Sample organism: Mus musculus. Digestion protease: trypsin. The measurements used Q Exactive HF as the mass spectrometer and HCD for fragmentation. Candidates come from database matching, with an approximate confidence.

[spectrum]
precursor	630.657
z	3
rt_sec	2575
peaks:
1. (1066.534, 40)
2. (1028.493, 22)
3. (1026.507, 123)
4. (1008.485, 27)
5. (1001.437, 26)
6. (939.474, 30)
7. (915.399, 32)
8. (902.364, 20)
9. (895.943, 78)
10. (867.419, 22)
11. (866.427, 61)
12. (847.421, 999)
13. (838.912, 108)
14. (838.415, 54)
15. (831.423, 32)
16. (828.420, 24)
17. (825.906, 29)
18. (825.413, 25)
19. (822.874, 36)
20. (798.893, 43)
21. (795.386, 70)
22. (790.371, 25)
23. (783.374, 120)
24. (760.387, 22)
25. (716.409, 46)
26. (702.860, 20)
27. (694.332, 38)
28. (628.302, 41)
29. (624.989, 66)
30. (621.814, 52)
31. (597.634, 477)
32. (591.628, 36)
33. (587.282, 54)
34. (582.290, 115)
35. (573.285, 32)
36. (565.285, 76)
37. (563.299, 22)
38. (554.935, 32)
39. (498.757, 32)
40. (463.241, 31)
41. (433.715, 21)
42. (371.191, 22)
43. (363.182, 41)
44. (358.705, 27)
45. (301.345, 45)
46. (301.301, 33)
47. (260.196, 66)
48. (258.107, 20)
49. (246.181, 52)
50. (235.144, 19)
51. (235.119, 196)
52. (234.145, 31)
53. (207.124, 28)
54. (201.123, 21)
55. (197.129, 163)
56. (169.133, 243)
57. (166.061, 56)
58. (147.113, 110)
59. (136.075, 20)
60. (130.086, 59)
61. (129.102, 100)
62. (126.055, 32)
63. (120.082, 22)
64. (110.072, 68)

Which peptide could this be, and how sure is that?
VPPATRSDTVATMMREK (prob. 99%)

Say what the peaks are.
- y1-H2O, 129.102
- y1-NH3, 130.086
- y1, 147.113
- a2, 169.133
- b2, 197.129
- int. TV, 201.123
- y7++, 433.715
- b9++, 463.241
- y4, 563.299
- y15+++, 565.285
- y16+++, 597.634
- parent-NH3+++, 624.989
- int. PATRSD, 628.302
- y5, 694.332
- y6, 795.386
- y14++, 798.893
- y15-H2O++, 838.415
- y15-NH3++, 838.912
- y15++, 847.421
- y7, 866.427
- y16++, 895.943
- y9, 1066.534